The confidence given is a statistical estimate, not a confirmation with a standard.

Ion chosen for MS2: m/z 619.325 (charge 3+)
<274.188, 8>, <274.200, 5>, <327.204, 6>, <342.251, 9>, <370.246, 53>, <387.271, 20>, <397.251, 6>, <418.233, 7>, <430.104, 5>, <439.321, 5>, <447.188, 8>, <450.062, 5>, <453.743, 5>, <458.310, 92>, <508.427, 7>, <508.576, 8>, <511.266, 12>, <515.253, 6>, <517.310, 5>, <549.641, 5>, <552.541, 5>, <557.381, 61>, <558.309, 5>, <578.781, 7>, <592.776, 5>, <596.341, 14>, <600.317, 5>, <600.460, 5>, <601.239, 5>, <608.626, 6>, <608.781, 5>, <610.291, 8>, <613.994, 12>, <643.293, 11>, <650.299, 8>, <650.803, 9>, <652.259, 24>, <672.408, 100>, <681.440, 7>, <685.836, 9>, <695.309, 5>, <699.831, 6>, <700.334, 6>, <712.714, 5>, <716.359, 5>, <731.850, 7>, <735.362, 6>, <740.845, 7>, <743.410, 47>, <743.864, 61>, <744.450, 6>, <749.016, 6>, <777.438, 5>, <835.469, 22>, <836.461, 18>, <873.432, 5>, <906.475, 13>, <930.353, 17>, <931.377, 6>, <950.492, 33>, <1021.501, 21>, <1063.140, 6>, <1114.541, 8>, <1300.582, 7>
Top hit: AKGIPEFYDYDVALVR (0.99)
Modified residues: none
Matched intensity: 68%
Cleavages seen: 10 of 15
Taxon: Bos taurus
Measured neutral mass: 1854.953 Da
Peak identities:
* 274.188 = y2
* 387.271 = y3
* 458.310 = y4
* 557.381 = y5
* 672.408 = y6
* 835.469 = y7
* 418.233 = y7++
* 950.492 = y8
* 743.864 = y12++
* 370.246 = b4
* 596.341 = b6
* 743.410 = b7
* 906.475 = b8
* 453.743 = b8++
* 1021.501 = b9
* 650.299 = b11++
* 699.831 = b12++
* 735.362 = b13++
* 342.251 = a4
* 652.259 = internal PEFYD
* 650.803 = b11++ 13C
* 700.334 = b12++ 13C

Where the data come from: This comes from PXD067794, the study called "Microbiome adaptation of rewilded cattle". The sample was obtained from Bos taurus. The sample: material: feces; setting: rewilded free-ranging herd, forest and coastal foraging; extract: microbial cell protein, in-gel tryptic digest. The digesting enzyme was trypsin. Recorded on timsTOF Pro.